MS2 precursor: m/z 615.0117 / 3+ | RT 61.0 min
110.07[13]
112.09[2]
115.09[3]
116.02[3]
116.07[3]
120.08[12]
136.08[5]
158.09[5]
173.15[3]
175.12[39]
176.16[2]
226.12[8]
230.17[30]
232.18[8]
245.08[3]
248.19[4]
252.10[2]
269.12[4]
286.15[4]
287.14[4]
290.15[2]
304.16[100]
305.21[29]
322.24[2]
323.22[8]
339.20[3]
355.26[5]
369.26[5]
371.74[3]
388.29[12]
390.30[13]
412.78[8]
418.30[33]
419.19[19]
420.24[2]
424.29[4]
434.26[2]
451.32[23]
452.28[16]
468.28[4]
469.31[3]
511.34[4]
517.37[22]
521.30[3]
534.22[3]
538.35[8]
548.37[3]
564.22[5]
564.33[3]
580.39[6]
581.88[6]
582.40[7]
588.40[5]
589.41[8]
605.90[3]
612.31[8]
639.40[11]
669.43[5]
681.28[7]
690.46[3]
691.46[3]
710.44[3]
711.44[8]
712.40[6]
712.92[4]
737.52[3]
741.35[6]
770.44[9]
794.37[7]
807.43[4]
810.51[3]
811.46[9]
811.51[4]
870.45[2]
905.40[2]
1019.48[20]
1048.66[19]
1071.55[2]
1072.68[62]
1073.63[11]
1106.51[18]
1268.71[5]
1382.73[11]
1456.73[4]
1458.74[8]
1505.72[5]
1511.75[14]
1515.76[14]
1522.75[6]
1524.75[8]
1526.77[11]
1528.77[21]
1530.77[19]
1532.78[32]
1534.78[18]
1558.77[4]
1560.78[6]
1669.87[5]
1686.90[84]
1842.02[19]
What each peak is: 175.12: y1, 304.16: y2, 419.19: y3, 534.22: y4, 681.28: y5, 794.37: y6, 1019.48: y8, 1106.51: y9, 737.52: b1, 369.26: b1^2, 412.78: b2^2, 581.88: b5^2, 712.92: b7^2, 770.44: b8^2, 158.09: y1-NH3, 286.15: y2-H2O, 287.14: y2-NH3, 905.40: y7-NH3, 339.20: internal PQI, 112.09: imm. R-NH3, 120.08: imm. F, 305.21: whole tag
Suggested sequence: (tmtpro)-K(tmtpro)SPQIFDDER [high]
Modified residues: a TMTpro tag on the N-terminus and a TMTpro tag on K1
Chemical formula: C69[13C]14H133N17[15N]4O25
Mass error: +0.0 ppm
Share of listed intensity explained: 29%
From protein: Unconventional myosin-Id (Myo1d, Q5SYD0)

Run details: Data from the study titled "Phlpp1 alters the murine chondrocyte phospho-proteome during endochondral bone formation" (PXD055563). The specimen is from Mus musculus. Recorded for this sample: material: chondrocytes; extract: total protein (unenriched); fraction: 06. Digestion protease: trypsin. The instrument was Orbitrap Fusion Lumos.